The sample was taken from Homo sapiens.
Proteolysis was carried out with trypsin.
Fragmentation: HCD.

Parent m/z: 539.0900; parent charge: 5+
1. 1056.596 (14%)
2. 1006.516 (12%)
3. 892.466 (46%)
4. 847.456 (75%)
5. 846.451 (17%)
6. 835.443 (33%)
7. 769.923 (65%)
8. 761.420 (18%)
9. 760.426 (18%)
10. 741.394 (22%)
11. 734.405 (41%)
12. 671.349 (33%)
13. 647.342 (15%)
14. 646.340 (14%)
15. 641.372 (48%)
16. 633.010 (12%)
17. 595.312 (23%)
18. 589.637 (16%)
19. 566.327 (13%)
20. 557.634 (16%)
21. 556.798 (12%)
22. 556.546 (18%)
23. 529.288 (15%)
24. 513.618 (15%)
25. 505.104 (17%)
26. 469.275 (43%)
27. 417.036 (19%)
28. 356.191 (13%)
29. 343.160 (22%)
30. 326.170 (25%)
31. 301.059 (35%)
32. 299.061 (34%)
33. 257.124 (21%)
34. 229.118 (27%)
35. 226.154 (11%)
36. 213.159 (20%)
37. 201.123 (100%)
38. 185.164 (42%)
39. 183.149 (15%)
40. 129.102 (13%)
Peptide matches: {"VIAGQ[Deamidated]PLDINMAGEPKPYRPKPGNK": "weak, 60%", "VIAGQPLDINMAGEPKPYRPKPGNK with an M+1 precursor": "very weak, 25%", "anything else": "very weak, 15%"}
The extra dalton could be deamidation or an isotope peak.
From protein: RNA-binding Raly-like protein (RALYL, Q86SE5) | Protein's organism: Homo sapiens
Annotated peaks for the leading candidate: y1-18 (129.102), a2 (185.164), int LD-28 (201.123), b2 (213.159), int PK (226.154), int LD (229.118), int PLD (326.170), int DIN (343.160), y14^3 (513.618), y16^3 (595.312), y17^3 (633.010), y11^2 (641.372), y18^3 (671.349), y13^2 (734.405), y20^3 (741.394), y14^2 (769.923), y15^2 (835.443), y16^2 (892.466), y18^2 (1006.516), y9 (1056.596)